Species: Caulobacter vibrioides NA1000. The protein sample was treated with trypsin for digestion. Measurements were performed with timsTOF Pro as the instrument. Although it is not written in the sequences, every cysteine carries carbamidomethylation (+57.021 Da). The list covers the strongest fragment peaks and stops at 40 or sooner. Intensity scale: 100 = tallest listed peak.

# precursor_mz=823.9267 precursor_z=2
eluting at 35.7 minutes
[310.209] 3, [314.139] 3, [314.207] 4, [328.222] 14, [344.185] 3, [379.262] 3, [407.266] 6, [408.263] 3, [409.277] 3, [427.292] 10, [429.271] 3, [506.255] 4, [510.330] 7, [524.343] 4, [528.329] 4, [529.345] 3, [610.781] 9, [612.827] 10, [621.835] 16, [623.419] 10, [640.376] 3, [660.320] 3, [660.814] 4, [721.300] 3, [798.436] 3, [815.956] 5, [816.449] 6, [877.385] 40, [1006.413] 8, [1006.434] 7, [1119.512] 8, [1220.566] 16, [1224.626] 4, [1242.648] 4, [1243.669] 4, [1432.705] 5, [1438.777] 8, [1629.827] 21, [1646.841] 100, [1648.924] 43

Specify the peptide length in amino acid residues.
Peptide length = 14 residues.

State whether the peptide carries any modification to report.
None.

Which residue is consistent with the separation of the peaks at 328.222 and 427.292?
The gap comes to 99.070. The residue that fits is valine (V), residue mass 99.068.

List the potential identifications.
TLLVTLEPCNHHGR (firm, 99%)

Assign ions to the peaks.
| m/z | ion |
|---|---|
| 310.209 | b3-H2O |
| 314.207 | internal LVT |
| 328.222 | b3 |
| 409.277 | b4-H2O |
| 427.292 | b4 |
| 506.255 | y4 |
| 510.330 | b5-H2O |
| 528.329 | b5 |
| 610.781 | y10^2 |
| 623.419 | b6-H2O |
| 660.320 | y11^2 |
| 877.385 | y7 |
| 1006.434 | y8 |
| 1119.512 | y9 |
| 1220.566 | y10 |
| 1432.705 | y12 |
| 1646.841 | precursor |

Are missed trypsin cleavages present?
It has none.

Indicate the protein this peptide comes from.
Riboflavin biosynthesis protein RibD (CCNA_00929, A0A0H3C5Y7), residues 80 to 93.

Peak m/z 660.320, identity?
m/z 660.320 represents y11^2, namely the last 11 residues (VTLEPCNHHGR), charge 2+.

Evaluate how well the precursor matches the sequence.
Calc. m/z 823.9252, error +1.8 ppm.